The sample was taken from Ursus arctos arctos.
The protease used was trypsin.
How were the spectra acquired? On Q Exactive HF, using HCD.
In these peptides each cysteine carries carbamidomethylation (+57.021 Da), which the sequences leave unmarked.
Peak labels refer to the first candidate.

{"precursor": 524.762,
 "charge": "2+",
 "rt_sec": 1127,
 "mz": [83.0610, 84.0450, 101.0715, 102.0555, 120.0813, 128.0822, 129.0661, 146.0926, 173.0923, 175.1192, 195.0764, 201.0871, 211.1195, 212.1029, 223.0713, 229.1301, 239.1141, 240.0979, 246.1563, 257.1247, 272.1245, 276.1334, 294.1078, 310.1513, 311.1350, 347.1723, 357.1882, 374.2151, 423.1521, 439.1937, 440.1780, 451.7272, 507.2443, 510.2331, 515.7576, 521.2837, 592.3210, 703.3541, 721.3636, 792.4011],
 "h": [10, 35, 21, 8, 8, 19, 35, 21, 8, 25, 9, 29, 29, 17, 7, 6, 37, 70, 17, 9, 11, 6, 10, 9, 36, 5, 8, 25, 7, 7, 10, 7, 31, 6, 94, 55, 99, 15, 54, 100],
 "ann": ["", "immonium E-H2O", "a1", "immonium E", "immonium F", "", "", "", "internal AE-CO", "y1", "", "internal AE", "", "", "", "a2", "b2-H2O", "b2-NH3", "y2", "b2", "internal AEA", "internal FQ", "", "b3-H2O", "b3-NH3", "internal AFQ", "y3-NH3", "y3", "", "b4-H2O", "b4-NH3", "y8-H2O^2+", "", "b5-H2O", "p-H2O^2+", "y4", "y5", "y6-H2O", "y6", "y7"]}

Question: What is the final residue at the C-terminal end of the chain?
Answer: R, that is, arginine.

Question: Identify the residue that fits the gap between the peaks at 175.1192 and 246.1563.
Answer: Taking the difference yields 71.0371, in agreement with alanine (A), residue mass 71.0371.

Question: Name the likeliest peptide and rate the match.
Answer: QQAEAFQAR
Match confidence: very high, 99%

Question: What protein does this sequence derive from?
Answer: Apolipoprotein E (APOE, A0A452SDY7, Ursus americanus), residues 276 to 284; number of other genes with the same peptide: 1.

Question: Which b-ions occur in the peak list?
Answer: b2.